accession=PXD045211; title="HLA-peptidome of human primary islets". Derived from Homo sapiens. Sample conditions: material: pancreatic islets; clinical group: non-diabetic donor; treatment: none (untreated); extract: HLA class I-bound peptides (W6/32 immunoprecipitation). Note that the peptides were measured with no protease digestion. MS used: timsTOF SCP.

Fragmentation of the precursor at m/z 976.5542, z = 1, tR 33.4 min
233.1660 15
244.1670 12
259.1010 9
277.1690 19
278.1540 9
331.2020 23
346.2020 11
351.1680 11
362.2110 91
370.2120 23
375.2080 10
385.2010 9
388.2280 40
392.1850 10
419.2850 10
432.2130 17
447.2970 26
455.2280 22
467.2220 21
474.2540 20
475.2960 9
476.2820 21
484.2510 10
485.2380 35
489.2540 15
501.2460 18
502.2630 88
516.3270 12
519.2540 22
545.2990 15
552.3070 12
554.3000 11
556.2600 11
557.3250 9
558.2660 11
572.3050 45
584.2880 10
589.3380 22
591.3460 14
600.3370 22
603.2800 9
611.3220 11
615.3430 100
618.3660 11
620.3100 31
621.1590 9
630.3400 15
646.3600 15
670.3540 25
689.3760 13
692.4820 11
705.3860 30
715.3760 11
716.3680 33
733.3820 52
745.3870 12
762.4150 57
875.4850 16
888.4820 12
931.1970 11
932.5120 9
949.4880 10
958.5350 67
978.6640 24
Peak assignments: 244.1670: y2+, 331.2020: y3+, 388.2280: y4+, 502.2630: y5+, 615.3430: y6+, 762.4150: y7+, 875.4850: y8+, 362.2110: b3+, 475.2960: b4+, 589.3380: b5+, 646.3600: b6+, 733.3820: b7+, 370.2120: y4-H2O+, 484.2510: y5-H2O+, 485.2380: y5-NH3+, 745.3870: y7-NH3+, 572.3050: b5-NH3+, 715.3760: b7-H2O+, 716.3680: b7-NH3+, 447.2970: a4+, 618.3660: a6+, 958.5350: precursor-H2O+, 259.1010: NGS internal, 375.2080: FLN internal
Top candidate: TLFLNGSPK (confidence 99%)
Modifications: none
Elemental formula: C45H73N11O13
Protein's organism: Homo sapiens
Neutral mass: 975.547 Da